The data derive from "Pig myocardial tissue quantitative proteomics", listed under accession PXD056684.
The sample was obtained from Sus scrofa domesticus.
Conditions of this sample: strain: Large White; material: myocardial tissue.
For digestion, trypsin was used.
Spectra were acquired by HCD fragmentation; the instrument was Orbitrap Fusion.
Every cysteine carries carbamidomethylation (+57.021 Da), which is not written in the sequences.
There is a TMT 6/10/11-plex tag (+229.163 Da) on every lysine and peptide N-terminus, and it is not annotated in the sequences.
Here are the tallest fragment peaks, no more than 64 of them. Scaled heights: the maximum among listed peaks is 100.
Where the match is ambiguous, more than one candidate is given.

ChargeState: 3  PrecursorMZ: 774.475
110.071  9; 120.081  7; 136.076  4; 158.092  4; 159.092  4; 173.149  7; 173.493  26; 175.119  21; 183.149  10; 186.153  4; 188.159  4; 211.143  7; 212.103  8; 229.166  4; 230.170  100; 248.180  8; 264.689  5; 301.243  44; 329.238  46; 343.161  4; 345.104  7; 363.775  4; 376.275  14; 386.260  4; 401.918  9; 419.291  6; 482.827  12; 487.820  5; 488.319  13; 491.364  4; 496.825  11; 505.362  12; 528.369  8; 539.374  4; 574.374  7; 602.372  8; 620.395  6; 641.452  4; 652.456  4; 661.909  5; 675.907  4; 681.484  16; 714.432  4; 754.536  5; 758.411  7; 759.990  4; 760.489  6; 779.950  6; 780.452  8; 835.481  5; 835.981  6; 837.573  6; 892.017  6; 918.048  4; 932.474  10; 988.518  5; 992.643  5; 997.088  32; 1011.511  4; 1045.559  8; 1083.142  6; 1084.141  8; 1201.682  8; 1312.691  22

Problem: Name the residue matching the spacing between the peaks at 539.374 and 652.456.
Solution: Measured gap 113.082 versus residue mass 113.084: a match to leucine or isoleucine (L/I).

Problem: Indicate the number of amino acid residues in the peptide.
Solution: It contains 16 residues.

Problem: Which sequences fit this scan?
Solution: VPIIKPQVANWELSIR, confident

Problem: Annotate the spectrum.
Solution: 230.17 cleaved tag, 329.24 b1, 301.24 a1, 997.09 y15++, 1312.69 y11, 175.12 y1, 681.48 int. PIIK, 488.32 y4, 505.36 b5++, 835.98 y12++ isotope, 760.49 b10++ isotope, 892.02 y13++, 835.48 y12++, 988.52 y8, 159.09 immonium W, 652.46 b4, 759.99 b10++, 539.37 b3, 158.09 y1-NH3

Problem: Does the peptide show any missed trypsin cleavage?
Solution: No site was missed.

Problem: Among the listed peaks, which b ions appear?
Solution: b1, b3, b4, b5 and b10.